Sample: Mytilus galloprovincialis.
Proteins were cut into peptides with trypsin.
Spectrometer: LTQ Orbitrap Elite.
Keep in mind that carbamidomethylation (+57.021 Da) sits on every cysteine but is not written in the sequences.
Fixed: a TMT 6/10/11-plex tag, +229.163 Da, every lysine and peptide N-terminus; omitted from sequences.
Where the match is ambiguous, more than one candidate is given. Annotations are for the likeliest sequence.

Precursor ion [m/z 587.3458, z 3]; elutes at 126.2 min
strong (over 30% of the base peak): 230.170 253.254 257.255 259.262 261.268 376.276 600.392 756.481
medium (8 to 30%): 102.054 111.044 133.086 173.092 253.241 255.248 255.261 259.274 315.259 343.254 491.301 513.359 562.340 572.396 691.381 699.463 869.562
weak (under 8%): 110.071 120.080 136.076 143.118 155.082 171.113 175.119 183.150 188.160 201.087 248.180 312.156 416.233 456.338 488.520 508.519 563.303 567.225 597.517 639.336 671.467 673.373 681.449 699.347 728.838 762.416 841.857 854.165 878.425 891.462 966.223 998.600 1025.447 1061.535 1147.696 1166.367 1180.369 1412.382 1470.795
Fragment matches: 376.28 is y1 +K | 491.30 is y2 +D | 562.34 is y3 +A | 691.38 is y4 +E | 762.42 is y5 +A | 891.46 is y6 +E | 343.25 is b1 +I | 456.34 is b2 +I | 513.36 is b3 +G | 600.39 is b4 +S | 699.46 is b5 +V | 756.48 is b6 +G | 869.56 is b7 +I | 998.60 is b8 +E | 673.37 is y4-18 | 681.45 is b5-18 | 315.26 is a1 | 572.40 is a4 | 671.47 is a5 | 143.12 is int(IG-28) | 171.11 is int(IG) | 173.09 is int(EA-28) | 201.09 is int(EA) | 102.05 is imm E | 230.17 is cleaved tag
Ranked matches:
  IIGSVGIEAEADK: 99%
PTMs: only the fixed ones
Chemical formula: C72[13C]8H136N16[15N]2O25
Theoretical neutral mass: 1759.0133 Da
Mass error: +1.3 ppm
Share of listed intensity explained: 53%
Cleavages seen: 12 of 12
Order not fixed by the main ion series: none